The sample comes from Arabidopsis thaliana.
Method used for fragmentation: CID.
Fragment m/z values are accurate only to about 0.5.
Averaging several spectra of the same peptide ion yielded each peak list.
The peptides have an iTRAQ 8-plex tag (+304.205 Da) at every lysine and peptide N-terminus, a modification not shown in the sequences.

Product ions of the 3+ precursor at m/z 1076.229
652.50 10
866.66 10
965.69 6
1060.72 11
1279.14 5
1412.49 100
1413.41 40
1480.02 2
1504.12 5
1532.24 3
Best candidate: VPSLEDDFGPEAGEYLHTVTLGSGK
How sure: 0.90
PTMs: only the fixed ones; Calculated mass: 3225.6655 Da; Cleavages seen: 6 of 24; Protein: Ribonuclease TUDOR 1 (TSN1, Q8VZG7); Residues whose order the peaks leave open: P2-D7, F8-E14, Y15-T18, T20-L21, G22-K25
Ion assignments: 1412.49: y24++, 1060.72: b7+, 866.66: y6+, 652.50: y4+, 965.69: y7+, 1279.14: b21-H2O++, 1480.02: y11+